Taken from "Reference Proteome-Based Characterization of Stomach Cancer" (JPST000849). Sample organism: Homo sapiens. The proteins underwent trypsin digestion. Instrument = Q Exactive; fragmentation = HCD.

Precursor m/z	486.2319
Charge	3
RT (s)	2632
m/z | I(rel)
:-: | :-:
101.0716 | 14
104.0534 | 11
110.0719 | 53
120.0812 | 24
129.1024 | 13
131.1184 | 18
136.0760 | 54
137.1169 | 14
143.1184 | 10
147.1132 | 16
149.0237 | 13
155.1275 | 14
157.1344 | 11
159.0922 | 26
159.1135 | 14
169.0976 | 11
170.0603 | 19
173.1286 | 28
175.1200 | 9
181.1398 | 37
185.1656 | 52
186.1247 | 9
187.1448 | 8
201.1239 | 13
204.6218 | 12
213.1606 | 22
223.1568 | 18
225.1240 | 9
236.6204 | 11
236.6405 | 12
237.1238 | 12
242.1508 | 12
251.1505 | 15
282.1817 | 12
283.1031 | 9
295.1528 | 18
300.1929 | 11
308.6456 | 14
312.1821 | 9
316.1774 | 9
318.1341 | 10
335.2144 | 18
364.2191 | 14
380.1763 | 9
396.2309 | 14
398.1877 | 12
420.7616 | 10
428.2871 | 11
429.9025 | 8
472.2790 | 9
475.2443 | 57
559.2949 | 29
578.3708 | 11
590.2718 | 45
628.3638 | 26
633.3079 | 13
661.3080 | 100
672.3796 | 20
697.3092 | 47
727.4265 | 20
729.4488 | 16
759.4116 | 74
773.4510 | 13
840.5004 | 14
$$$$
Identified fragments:
y1 +R[+6.0201]	181.1398
y2 +M	312.1821
y3 +Y	475.2443
y4 +D	590.2718
y5 +A	661.3080
b2 +HI	251.1505
b3 +M[+15.9949]	398.1877
b6 +GQN	697.3092
y2-17	295.1528
b3-18	380.1763
b6-64	633.3079
a2	223.1568
Imm-Q	101.0716
Imm-M	104.0534
Imm-H	110.0719
Imm-Y	136.0760
Call: HIM[+15.9949]GQNVADYMR[+6.0201] (very strong)
Mods: oxidation on M3 and a heavy SILAC label on R12 | Formula: C54[13C]6H95N19O19S2 | Precursor error: +3.0 ppm | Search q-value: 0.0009 | Organism: Homo sapiens | Residues whose order the peaks leave open: H1-I2, G4-N6